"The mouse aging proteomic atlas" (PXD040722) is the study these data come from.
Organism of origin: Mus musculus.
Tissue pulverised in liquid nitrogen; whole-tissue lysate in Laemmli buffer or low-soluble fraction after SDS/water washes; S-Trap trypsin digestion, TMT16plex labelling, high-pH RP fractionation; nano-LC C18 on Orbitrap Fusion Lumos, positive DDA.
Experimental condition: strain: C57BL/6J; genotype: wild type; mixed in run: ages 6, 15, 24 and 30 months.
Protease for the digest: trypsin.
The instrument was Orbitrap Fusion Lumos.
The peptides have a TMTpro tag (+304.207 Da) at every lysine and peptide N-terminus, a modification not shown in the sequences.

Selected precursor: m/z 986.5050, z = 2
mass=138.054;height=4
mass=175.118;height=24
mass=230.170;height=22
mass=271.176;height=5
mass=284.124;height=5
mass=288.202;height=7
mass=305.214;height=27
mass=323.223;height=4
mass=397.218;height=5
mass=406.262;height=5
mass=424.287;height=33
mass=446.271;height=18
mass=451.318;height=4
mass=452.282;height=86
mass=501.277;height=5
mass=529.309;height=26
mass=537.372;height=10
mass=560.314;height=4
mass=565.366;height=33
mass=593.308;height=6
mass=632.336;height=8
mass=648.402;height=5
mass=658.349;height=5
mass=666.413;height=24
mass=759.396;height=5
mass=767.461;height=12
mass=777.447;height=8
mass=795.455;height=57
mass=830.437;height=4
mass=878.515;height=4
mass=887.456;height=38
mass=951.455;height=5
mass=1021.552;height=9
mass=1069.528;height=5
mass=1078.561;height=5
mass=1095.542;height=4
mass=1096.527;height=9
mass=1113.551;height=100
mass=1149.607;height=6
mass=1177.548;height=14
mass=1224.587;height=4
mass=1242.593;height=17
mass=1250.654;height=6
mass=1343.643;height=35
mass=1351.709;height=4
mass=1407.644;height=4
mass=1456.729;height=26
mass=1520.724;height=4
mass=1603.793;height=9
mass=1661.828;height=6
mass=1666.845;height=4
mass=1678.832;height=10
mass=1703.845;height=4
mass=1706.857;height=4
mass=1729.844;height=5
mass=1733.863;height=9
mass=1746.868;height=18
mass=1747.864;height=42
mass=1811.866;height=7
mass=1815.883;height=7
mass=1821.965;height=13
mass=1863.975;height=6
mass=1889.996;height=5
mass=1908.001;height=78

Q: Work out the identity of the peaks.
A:
175.118,y1
271.176,y2-NH3
284.124,internal PEG
288.202,y2
305.214,intact tag
424.287,a1
446.271,y4
452.282,b1
529.309,y5-CH4SO
537.372,a2
565.366,b2
593.308,y5
648.402,b3-H2O
658.349,y6-CH4SO
666.413,b3
759.396,y7-CH4SO
767.461,a4
777.447,b4-H2O
795.455,b4
830.437,y8-CH4SO
887.456,y9-CH4SO
951.455,y9
1021.552,b6
1113.551,y11-CH4SO
1149.607,b8
1177.548,y11
1242.593,y12-CH4SO
1250.654,b9
1343.643,y13-CH4SO
1407.644,y13
1456.729,y14-CH4SO
1520.724,y14

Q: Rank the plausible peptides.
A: FITEPEGATEM(ox)GTLR
Confidence: 99%
Also possible: n/a